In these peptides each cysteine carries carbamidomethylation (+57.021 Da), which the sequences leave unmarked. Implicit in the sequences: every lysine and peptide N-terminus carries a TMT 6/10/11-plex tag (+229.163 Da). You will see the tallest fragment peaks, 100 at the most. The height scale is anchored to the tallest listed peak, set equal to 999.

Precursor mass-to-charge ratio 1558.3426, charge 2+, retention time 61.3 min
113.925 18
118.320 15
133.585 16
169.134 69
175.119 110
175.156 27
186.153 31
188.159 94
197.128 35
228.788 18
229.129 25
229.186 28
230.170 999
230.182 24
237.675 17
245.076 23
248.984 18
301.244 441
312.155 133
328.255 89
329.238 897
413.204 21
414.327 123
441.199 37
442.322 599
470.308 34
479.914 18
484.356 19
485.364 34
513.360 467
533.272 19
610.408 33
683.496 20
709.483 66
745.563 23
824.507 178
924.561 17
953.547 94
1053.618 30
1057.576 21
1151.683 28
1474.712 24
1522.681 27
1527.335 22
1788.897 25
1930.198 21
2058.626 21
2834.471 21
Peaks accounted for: y1 +R (175.119) | b1 +V (329.238) | b2 +I (442.322) | b3 +A (513.360) | b4 +P (610.408) | b5 +V (709.483) | b6 +D (824.507) | b7 +E (953.547) | b9 +VV (1151.683) | y4-64 (470.308) | y14-64 (1474.712) | a1 (301.244) | a2 (414.327) | a3 (485.364) | int. PV-28 (169.134) | int. PV (197.128) | int. DE (245.076) | int. PVD (312.155) | int. PVDE (441.199) | cleaved tag (230.170)
Candidates:
1. VIAPVDEVVISILSSNEVQSGSEM[Oxidation]VLR: high
Mods: oxidation on M24
Molecular formula: C132[13C]4H232N33[15N]O46S
Calculated monoisotopic mass: 3114.6685 Da
Precursor mass error: +0.7 ppm
Backbone bonds with an ion: 9 of 26
Taxon: Mus musculus
Measured neutral mass: 3114.671 Da

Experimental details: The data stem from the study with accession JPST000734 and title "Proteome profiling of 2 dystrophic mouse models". The origin of the sample is Mus musculus. Experimental condition: strain: C57BL/6 background; material: tibialis anterior muscle; health: mixed: healthy and Duchenne muscular dystrophy models; time: 80 weeks of age; multiplexed genotypes: wild type, mdx, mdx52 (3 mice each); fraction: IEF fraction 17. The proteins were cleaved with trypsin. Instrument = Q Exactive; fragmentation = HCD.